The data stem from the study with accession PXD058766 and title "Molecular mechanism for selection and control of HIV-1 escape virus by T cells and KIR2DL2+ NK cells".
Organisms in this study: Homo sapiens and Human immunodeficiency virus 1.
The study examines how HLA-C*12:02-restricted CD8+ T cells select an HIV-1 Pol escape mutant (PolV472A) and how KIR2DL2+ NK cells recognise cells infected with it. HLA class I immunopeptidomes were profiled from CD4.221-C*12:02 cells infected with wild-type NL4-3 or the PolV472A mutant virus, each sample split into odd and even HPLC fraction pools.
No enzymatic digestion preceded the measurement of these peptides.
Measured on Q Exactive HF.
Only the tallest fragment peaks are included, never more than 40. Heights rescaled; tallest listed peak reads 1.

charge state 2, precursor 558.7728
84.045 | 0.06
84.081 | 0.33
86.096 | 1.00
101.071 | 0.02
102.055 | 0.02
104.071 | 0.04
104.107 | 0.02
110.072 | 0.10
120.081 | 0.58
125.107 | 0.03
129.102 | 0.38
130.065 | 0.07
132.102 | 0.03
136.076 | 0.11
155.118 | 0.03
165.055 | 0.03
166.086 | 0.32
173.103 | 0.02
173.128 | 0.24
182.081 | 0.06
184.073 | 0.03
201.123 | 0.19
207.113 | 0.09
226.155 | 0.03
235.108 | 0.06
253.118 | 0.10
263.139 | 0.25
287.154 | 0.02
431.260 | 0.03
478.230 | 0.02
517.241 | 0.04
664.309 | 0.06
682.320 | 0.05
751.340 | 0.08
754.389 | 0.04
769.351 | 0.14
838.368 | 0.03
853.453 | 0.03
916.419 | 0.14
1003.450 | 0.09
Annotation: immonium K-NH3 (84.081) | immonium L/I (86.096) | immonium F (120.081) | y1+ (166.086) | a2+ (173.128) | b2+ (201.123) | y2-H2O+ (235.108) | y2+ (253.118) | internal FSKD (478.230) | internal SKDW (517.241) | y5-H2O+ (664.309) | y5+ (682.320) | y6-H2O+ (751.340) | y6+ (769.351) | y7+ (916.419) | y8+ (1003.450)
Best hit: LSFSKDWSF
Confidence: 0.99
Lower-ranked matches: nothing close
Modified residues: none
Formula: C54H73N11O15
Matched intensity: 68%
Source protein: Beta-2-microglobulin (B2M, P61769)
Taxon: Homo sapiens
Measured neutral mass: 1115.531 Da